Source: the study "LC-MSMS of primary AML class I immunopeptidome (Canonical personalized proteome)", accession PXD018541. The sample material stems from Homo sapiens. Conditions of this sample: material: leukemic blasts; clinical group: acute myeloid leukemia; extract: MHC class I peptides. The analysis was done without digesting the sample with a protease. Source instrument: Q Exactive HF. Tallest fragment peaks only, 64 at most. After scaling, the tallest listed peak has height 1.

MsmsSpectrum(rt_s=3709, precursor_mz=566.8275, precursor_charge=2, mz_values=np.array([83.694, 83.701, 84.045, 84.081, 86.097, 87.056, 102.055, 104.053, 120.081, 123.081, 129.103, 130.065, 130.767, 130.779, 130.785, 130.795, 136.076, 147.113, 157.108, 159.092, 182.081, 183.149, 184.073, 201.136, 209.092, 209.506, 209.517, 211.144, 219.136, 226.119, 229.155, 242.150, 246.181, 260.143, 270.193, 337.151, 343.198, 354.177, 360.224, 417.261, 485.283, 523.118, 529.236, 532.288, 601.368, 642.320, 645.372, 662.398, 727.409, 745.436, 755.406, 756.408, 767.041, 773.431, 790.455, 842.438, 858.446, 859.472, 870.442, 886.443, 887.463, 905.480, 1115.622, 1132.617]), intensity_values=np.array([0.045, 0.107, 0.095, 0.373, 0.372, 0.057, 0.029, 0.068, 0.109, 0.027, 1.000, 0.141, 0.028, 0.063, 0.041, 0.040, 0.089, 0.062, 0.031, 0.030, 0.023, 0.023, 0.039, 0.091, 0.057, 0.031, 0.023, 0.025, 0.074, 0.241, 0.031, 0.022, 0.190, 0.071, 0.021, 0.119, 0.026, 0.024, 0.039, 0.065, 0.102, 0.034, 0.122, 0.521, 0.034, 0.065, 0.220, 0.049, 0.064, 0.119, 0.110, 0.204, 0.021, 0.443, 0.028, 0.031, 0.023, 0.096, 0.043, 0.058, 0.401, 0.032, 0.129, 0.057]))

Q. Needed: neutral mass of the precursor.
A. 1131.640 Da, obtained as 2 × (m/z − 1.00728).

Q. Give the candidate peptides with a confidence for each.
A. RIFDLQNKV
P(correct): 99%

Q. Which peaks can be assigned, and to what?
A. b4 532.29 | b6 773.43 | imm(K-NH3) 84.08 | imm(L/I) 86.10 | b5 645.37 | b6-NH3 756.41 | y2 246.18 | a6 745.44 | imm(F) 120.08 | imm(Q-NH3) 84.05 | b3 417.26 | imm(N) 87.06 | b7-NH3 870.44 | y3 360.22 | y5 601.37 | y2-NH3 229.16 | y3-NH3 343.20 | int LQ 242.15 | b2 270.19